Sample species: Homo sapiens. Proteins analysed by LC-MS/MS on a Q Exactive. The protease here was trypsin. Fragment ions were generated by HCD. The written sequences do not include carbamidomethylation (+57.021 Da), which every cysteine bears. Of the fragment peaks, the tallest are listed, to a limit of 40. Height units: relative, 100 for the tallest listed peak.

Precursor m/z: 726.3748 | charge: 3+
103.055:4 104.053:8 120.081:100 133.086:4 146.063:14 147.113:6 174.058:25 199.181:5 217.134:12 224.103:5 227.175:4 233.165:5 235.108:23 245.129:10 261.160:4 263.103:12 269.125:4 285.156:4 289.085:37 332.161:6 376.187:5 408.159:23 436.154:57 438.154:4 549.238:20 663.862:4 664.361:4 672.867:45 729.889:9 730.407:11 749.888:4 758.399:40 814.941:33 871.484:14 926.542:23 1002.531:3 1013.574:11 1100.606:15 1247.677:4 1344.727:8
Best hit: [Acetyl]-MDFLLGNPFSSPVGQRIEK (99%)
PTMs: acetylation on the N-terminus
Chemical formula: C98H153N25O29S
Theoretical neutral mass: 2176.0987 Da
Precursor error: +1.8 ppm
Source protein: Target of Myb1 membrane trafficking protein (TOM1, O60784)
Location: 1-19
Neutral mass: 2176.103 Da
Order not shown by the fragments: P12-E18
Assignments:
* 104.05 = M immonium
* 120.08 = F immonium
* 146.06 = a1
* 147.11 = y1
* 174.06 = b1
* 199.18 = int LL-CO
* 217.13 = int PF-CO
* 227.18 = int LL
* 233.17 = int FL-CO
* 235.11 = int FS
* 245.13 = int PF
* 261.16 = int FL
* 263.10 = int DF
* 269.13 = int GNP
* 285.16 = int LGN
* 289.09 = b2
* 332.16 = int PFS
* 376.19 = int DFL
* 408.16 = a3
* 436.15 = b3
* 549.24 = b4
* 663.86 = y12-H2O^2
* 664.36 = y12-NH3^2
* 672.87 = y12^2
* 729.89 = y13^2
* 749.89 = y14-NH3^2
* 758.40 = y14^2
* 814.94 = y15^2
* 871.48 = y16^2
* 926.54 = y8
* 1002.53 = y18^2
* 1013.57 = y9
* 1100.61 = y10
* 1247.68 = y11
* 1344.73 = y12